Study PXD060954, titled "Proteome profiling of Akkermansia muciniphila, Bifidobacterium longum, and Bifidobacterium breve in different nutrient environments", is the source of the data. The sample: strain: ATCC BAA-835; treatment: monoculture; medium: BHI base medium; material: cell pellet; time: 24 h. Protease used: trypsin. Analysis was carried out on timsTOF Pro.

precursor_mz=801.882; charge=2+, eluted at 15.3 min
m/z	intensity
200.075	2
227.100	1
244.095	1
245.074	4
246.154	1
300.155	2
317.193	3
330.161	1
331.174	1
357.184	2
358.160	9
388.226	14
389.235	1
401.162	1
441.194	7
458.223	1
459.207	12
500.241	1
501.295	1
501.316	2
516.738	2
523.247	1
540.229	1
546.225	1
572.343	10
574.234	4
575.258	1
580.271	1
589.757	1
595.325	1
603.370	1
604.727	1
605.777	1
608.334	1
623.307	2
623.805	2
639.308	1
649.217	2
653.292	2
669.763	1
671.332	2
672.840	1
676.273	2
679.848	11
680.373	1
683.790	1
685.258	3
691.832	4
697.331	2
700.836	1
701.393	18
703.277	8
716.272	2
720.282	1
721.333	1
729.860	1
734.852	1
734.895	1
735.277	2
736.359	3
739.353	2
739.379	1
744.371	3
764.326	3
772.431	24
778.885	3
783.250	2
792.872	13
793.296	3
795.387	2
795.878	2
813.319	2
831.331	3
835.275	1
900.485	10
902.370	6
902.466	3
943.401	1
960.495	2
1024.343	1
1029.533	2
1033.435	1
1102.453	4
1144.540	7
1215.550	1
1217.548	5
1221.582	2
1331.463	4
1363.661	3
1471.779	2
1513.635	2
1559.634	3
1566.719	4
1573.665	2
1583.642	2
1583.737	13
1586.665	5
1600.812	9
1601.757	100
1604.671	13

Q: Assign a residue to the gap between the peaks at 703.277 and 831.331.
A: That is a gap of 128.054, so it matches glutamine (Q) (residue mass 128.059).

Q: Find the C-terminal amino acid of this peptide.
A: R (arginine).

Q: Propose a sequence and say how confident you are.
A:
  N[+0.9840]ELTDEQAEAIAAAR (near certain)

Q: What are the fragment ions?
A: 245.074 is b2, 246.154 is y2, 317.193 is y3, 330.161 is a3, 358.160 is b3, 388.226 is y4, 441.194 is b4-H2O, 459.207 is b4, 501.316 is y5, 572.343 is y6, 574.234 is b5, 623.307 is y12(2+), 623.805 is y12(2+) isotope, 671.332 is y13-NH3(2+), 679.848 is y13(2+), 685.258 is b6-H2O, 701.393 is y7, 703.277 is b6, 744.371 is y14(2+), 772.431 is y8, 792.872 is parent-H2O(2+), 813.319 is b7-H2O, 831.331 is b7, 900.485 is y9, 902.370 is b8, 1029.533 is y10, 1102.453 is b10, 1144.540 is y11, 1215.550 is b11

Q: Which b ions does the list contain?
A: b2, b3, b4, b5, b6, b7, b8, b10 and b11.

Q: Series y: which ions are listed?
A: y2, y3, y4, y5, y6, y7, y8, y9, y10, y11, y12, y13 and y14.

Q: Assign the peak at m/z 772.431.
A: m/z 772.431, ion y8, the last 8 residues (AEAIAAAR), charge 1+.